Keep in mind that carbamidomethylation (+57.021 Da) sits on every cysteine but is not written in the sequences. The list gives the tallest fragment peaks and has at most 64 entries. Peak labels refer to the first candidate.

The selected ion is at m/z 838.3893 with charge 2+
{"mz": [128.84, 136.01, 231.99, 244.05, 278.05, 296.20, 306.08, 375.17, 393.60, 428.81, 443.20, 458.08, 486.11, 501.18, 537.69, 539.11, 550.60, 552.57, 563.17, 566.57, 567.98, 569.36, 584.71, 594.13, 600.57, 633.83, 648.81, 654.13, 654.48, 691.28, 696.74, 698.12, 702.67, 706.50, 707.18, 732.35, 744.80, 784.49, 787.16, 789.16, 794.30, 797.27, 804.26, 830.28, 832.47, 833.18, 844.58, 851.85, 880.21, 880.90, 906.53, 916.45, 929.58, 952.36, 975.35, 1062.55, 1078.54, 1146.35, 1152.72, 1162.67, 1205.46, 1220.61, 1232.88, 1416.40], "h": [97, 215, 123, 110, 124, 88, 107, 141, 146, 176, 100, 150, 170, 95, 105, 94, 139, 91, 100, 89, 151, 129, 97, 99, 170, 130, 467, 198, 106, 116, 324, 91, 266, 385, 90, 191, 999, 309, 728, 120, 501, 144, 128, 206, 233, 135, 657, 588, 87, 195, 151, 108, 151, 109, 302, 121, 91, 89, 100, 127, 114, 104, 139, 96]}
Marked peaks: 136.01 [imm Y]; 244.05 [y2-NH3]; 375.17 [y3]; 830.28 [y6]; 975.35 [b9]
Best candidate: GTERPFTGEYYNNK (prob. 90%)
Modifications: none
Molecular formula: C74H106N20O25
Calculated mass: 1674.7638 Da
Mass error: +0.1 ppm
Explained intensity: 8%
Bond coverage: 3 of 13
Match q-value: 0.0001
Taxon: Trichodesmium erythraeum

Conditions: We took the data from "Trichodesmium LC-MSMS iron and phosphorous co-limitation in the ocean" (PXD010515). The sample analysed here came from Trichodesmium erythraeum IMS101. The sample: strain: IMS101. Digestion enzyme: trypsin. Data acquired on Orbitrap Fusion. Low-resolution MS/MS; allow 0.5 m/z on fragment masses.